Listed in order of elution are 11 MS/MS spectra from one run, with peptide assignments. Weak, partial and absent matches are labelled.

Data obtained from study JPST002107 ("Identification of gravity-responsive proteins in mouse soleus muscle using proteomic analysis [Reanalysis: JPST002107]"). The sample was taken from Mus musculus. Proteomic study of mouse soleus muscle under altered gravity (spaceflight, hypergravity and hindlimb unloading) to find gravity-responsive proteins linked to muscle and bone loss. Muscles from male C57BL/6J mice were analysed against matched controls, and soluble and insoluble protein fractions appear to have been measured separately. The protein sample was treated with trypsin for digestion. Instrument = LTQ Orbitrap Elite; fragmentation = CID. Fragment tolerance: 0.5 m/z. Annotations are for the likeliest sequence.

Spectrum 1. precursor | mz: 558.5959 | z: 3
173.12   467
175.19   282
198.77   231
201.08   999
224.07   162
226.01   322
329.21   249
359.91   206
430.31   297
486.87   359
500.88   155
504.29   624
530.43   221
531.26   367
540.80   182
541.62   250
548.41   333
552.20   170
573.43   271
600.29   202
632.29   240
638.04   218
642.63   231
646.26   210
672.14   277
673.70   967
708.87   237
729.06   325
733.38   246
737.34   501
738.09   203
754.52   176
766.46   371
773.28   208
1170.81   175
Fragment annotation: 173.12 -> a2 | 175.19 -> y1 | 201.08 -> b2 | 329.21 -> b3 | 504.29 -> y4 | 573.43 -> y9(2+) | 600.29 -> b6 | 632.29 -> y5 | 638.04 -> y10(2+) | 673.70 -> y11(2+) | 737.34 -> y12(2+)
Candidate: AEQAEAEQK(cam)QAEER
Probability correct: 60%
Other possibilities: AEQAEAE(cam)QKQAEER, probability 10%

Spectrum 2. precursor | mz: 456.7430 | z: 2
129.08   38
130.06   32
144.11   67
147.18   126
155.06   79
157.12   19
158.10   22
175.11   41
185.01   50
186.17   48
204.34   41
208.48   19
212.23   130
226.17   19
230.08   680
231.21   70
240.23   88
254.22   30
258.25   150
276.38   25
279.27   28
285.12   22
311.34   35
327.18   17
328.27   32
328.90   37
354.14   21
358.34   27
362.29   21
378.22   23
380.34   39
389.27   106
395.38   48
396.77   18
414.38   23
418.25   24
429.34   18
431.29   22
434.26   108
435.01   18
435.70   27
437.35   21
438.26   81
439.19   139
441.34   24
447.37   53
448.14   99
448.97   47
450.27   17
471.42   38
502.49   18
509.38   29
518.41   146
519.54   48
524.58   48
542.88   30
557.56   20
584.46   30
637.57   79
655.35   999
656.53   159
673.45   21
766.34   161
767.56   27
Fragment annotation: 147.18 -> y1 | 230.08 -> a2 | 240.23 -> b2-H2O | 258.25 -> b2 | 276.38 -> y2 | 389.27 -> y3 | 395.38 -> b3 | 448.14 -> precursor-H2O(2+) | 518.41 -> y4 | 519.54 -> y4+i | 655.35 -> y5 | 656.53 -> y5+i | 766.34 -> b6
Candidate: (cam)-SIHELEK
Probability correct: 65%
Other possibilities: none close

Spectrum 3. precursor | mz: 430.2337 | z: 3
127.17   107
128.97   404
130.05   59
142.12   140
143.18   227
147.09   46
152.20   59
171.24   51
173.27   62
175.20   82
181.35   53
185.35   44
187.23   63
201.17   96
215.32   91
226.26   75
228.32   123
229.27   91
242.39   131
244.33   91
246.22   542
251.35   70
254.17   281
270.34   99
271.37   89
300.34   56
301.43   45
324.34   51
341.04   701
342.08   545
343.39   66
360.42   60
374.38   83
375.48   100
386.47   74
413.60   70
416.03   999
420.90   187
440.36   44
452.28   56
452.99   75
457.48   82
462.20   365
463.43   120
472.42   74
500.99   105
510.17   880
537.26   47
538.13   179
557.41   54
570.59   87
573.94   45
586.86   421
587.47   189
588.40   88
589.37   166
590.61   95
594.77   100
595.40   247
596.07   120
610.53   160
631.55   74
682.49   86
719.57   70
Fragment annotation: 175.20 -> y1 | 246.22 -> y2 | 254.17 -> b2-NH3 | 360.42 -> y6(2+) | 375.48 -> y3 | 440.36 -> b4-NH3 | 452.28 -> y8(2+) | 462.20 -> y4 | 510.17 -> y9(2+) | 595.40 -> y10(2+) | 719.57 -> y6
Candidate: VK(carb)DALEKSEAR
Probability correct: 65%
Other possibilities: (carb)-VKDALEKSEAR, probability 25%

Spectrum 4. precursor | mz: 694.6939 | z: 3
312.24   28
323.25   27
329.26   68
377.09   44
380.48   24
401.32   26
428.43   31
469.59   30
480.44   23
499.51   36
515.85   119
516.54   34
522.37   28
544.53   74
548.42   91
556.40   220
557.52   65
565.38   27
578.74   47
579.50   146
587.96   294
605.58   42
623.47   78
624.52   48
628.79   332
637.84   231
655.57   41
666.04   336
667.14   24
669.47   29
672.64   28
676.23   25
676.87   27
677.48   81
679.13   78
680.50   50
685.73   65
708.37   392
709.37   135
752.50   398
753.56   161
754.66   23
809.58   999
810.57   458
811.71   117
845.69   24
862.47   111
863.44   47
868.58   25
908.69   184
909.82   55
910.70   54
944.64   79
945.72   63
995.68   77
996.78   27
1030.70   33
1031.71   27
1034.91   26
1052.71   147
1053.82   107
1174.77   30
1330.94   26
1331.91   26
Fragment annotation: 312.24 -> y3-NH3 | 329.26 -> y3 | 428.43 -> y4 | 480.44 -> b9(2+) | 499.51 -> y5 | 515.85 -> b10(2+) | 522.37 -> b4 | 544.53 -> b11(2+) | 556.40 -> y6 | 557.52 -> y6+i | 587.96 -> b12(2+) | 628.79 -> b13-H2O(2+) or b13-NH3(2+) | 655.57 -> y7 | 666.04 -> b14(2+) | 708.37 -> b6 | 709.37 -> b6+i | 752.50 -> y8 | 753.56 -> y8+i | 809.58 -> y9 | 810.57 -> y9+i | 862.47 -> b8 | 863.44 -> b8+i | 868.58 -> b19-H2O(2+) | 908.69 -> y10 | 909.82 -> y10+i | 944.64 -> y21(2+) | 995.68 -> y11 | 996.78 -> y11+i | 1030.70 -> b10 | 1031.71 -> b10+i | 1052.71 -> y12 | 1053.82 -> y12+i | 1174.77 -> b12
Candidate: (cam)-HGNRGEPGPAGSVGPVGAVGPR
Probability correct: 65%
Other possibilities: H(cam)GNRGEPGPAGSVGPVGAVGPR, probability 5%

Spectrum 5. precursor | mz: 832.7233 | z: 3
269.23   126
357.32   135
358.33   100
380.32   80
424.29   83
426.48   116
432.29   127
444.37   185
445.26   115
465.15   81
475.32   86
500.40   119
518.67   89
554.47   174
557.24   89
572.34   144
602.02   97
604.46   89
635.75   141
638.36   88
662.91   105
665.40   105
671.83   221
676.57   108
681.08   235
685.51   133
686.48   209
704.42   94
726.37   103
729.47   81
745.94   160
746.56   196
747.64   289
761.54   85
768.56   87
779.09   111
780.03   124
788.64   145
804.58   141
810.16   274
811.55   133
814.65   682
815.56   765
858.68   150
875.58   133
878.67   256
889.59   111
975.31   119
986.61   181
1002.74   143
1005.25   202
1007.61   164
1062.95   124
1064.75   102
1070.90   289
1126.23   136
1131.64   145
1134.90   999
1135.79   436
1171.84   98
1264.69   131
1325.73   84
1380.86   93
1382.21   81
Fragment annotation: 357.32 -> b3 | 432.29 -> y4 | 681.08 -> b11(2+) | 729.47 -> y7-H2O | 747.64 -> y7 | 810.16 -> b13(2+) | 875.58 -> b14(2+) | 878.67 -> y8 | 1005.25 -> y17(2+) | 1007.61 -> y9 | 1070.90 -> y18(2+) | 1134.90 -> y19(2+) | 1380.86 -> y12
Candidate: VKEMTERLEDEEEMN(deam)AELTAK
Probability correct: 75%
Other possibilities: none close

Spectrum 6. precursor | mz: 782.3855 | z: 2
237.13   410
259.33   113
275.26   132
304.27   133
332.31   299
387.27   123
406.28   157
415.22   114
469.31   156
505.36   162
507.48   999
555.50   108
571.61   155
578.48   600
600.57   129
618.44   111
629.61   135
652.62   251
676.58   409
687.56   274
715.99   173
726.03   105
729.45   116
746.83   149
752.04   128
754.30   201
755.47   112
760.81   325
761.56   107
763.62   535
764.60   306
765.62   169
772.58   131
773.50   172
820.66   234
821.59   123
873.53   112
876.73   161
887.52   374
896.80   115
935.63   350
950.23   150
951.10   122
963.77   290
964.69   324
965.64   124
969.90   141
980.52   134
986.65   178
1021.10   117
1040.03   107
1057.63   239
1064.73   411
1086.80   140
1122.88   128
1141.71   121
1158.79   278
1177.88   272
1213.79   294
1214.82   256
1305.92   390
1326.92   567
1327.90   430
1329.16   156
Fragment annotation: 259.33 -> b2 | 275.26 -> y2 | 387.27 -> b3 | 406.28 -> y3 | 507.48 -> y4 | 578.48 -> y5 | 629.61 -> b5 | 773.50 -> precursor-H2O(2+) | 820.66 -> y7 | 821.59 -> y7+i | 873.53 -> b7 | 935.63 -> y8 | 986.65 -> b8 | 1057.63 -> b9 | 1064.73 -> y9 | 1141.71 -> b10-NH3 | 1158.79 -> b10 | 1177.88 -> y10 | 1305.92 -> y11
Candidate: SK(carb)QLEDELATMQK
Probability correct: 70%
Other possibilities: (carb)-SKQLEDELATMQK, probability 15%

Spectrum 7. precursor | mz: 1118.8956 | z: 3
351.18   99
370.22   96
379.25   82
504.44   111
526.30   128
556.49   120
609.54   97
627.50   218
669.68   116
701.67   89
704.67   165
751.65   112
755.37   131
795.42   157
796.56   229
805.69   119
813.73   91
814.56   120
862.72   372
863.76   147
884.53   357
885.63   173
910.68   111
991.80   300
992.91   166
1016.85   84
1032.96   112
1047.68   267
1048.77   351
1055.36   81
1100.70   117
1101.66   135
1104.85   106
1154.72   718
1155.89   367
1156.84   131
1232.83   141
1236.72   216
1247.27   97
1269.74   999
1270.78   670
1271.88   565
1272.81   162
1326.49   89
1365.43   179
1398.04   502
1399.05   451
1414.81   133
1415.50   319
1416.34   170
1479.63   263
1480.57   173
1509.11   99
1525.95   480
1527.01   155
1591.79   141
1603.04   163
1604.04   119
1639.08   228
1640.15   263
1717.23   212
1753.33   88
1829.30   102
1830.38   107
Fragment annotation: 504.44 -> y4 | 526.30 -> b5 | 609.54 -> b6-H2O | 627.50 -> b6 | 704.67 -> y6 | 795.42 -> b7-H2O | 813.73 -> b7 | 862.72 -> y8 | 863.76 -> y8+i | 884.53 -> b8 | 885.63 -> b8+i | 991.80 -> y9 | 992.91 -> y9+i | 1047.68 -> b9 | 1100.70 -> b19(2+) | 1104.85 -> b10 | 1154.72 -> y10 | 1155.89 -> y10+i | 1232.83 -> b11 | 1269.74 -> y11 | 1270.78 -> y11+i | 1398.04 -> y12 | 1399.05 -> y12+i | 1414.81 -> y24(2+) | 1479.63 -> y25(2+) | 1525.95 -> y13 | 1527.01 -> y13+i | 1603.04 -> b14 | 1604.04 -> b14+i | 1639.08 -> y14 | 1640.15 -> y14+i | 1829.30 -> b16 | 1830.38 -> b16+i
Candidate: ASTHETWAYGKEQILLQKDYESASLTEVR isolated at M+1
Probability correct: 85%
Other possibilities: none close
Bonds covered: 18 of 28

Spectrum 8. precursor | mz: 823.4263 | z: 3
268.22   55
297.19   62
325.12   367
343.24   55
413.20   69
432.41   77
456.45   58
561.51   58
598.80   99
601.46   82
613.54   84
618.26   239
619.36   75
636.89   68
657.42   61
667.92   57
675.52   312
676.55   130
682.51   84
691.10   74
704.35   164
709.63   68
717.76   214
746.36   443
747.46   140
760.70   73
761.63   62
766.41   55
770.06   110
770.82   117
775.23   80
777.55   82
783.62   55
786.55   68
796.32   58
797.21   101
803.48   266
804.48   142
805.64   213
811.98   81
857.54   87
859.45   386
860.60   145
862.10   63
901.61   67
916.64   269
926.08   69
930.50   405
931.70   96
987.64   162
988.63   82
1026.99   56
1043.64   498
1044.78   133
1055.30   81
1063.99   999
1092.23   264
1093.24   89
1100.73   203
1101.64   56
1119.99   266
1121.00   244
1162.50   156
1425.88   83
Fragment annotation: -
Candidate: no reliable match

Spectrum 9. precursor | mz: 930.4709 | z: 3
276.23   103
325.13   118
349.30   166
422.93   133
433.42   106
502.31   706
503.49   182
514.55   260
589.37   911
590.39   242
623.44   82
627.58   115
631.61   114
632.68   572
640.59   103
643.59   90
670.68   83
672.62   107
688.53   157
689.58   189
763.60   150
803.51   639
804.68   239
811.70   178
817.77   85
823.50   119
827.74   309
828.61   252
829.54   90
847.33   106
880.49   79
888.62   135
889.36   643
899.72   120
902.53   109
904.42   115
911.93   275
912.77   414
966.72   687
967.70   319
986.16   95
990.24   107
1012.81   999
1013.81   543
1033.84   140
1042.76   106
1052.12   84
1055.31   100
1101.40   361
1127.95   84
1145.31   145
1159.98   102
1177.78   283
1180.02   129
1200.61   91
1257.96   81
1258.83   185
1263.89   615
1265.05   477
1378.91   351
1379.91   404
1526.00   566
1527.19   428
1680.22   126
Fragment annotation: 276.23 -> y2 | 502.31 -> y4 | 503.49 -> y4+i | 589.37 -> y5 | 590.39 -> y5+i | 632.68 -> y11(2+) | 688.53 -> y6 | 803.51 -> y7 | 804.68 -> y7+i | 889.36 -> y16(2+) | 912.77 -> b17(2+) | 966.72 -> y8 | 967.70 -> y8+i | 1042.76 -> b19-H2O(2+) | 1101.40 -> b20(2+) | 1127.95 -> y21-H2O(2+) | 1257.96 -> b23(2+) | 1263.89 -> y11 | 1265.05 -> y11+i | 1378.91 -> y12 | 1680.22 -> y15
Candidate: YK(cm)PAPLATLPSTLDPAEYDVSPETR
Probability correct: 35%
Other possibilities: none close

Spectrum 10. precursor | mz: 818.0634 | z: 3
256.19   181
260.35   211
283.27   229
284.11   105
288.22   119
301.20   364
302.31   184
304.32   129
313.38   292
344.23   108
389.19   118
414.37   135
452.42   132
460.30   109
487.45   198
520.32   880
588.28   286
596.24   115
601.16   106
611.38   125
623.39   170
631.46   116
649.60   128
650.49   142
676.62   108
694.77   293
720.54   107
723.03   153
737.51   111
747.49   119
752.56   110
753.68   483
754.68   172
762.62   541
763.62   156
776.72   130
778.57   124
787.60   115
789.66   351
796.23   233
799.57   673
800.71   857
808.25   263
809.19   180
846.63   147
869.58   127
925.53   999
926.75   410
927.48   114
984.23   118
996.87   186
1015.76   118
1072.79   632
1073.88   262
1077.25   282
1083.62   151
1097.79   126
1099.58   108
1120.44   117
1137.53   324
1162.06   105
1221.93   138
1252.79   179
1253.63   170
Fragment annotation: 260.35 -> y2 | 283.27 -> b2-H2O | 301.20 -> b2 | 487.45 -> b3 | 520.32 -> y4 | 588.28 -> b4 | 601.16 -> y9(2+) | 631.46 -> y5-H2O | 649.60 -> y5 or y10-H2O(2+) | 723.03 -> y11(2+) | 762.62 -> y6 | 763.62 -> y6+i | 787.60 -> y12(2+) | 925.53 -> y7 | 1015.76 -> b15(2+) | 1072.79 -> y8 | 1073.88 -> y8+i | 1120.44 -> b8-NH3 | 1137.53 -> b8
Candidate: (cam)-DQWTKYEEDKFYLEPYLK
Probability correct: 70%
Other possibilities: none close

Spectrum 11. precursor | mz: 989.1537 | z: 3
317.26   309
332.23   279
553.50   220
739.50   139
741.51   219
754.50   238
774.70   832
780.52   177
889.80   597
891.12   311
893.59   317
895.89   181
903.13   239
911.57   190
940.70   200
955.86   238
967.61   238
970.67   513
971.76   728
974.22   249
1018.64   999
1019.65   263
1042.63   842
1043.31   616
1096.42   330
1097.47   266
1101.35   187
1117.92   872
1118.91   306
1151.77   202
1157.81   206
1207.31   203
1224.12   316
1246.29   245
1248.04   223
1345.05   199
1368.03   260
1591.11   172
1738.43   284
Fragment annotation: 317.26 -> y3 | 553.50 -> b4 | 739.50 -> a6 | 774.70 -> y7 | 889.80 -> y8 | 903.13 -> b24(3+) | 1018.64 -> y9 | 1019.65 -> y9+i | 1042.63 -> y19(2+) | 1096.42 -> b19(2+) | 1117.92 -> y10 | 1118.91 -> y10+i | 1157.81 -> y21(2+) | 1207.31 -> y22(2+) | 1345.05 -> b24-H2O(2+)
Candidate: FFEEVN(deam)DPAKNDALEKVEDDTLQGLK
Probability correct: 40%
Other possibilities: FFEEVNDPAKN(deam)DALEKVEDDTLQGLK, probability 20%; FFEEVNDPAKNDALEKVEDDTLQGLK isolated at M+1, probability 15%